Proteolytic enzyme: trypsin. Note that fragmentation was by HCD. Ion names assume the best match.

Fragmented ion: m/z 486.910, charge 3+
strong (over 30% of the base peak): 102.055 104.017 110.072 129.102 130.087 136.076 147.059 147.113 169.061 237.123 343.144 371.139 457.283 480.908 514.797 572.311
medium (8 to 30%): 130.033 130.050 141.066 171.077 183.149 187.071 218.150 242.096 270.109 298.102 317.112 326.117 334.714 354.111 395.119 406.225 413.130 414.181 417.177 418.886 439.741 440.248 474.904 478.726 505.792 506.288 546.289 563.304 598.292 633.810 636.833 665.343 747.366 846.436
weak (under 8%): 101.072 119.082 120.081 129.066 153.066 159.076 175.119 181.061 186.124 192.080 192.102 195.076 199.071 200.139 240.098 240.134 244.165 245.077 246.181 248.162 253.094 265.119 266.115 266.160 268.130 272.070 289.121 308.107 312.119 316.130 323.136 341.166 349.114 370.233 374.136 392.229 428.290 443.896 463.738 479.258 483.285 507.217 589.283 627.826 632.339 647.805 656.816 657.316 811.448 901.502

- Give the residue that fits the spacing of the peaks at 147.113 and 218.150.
  The gap comes to 71.037. The residue that fits is alanine (A), residue mass 71.037.

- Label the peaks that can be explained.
  y1 +K: 147.11
y2 +A: 218.15
y4 +PI: 428.29
y8^2+: 457.28
y9^2+ +N[Deamidated]: 514.80
y10^2+ +D: 572.31
y11^2+ +E: 636.83
y12^2+ +G: 665.34
y12^3+: 443.90
b2 +EG: 187.07
b12^2+: 656.82
y1-18: 129.10
y1-17: 130.09
y2-18: 200.14
y9-18^2+: 505.79
y9-17^2+: 506.29
y10-18^2+: 563.30
y11-18^2+: 627.83
b2-18: 169.06
b3-18: 298.10
b4-18: 413.13
b9-18^2+: 507.22
b12-18^2+: 647.81
a1: 102.06
a2: 159.08
prec-18^3+: 480.91
b12^2+ isotope: 657.32

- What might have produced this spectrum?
  EGEDN[Deamidated]SKRNPIAK - 95%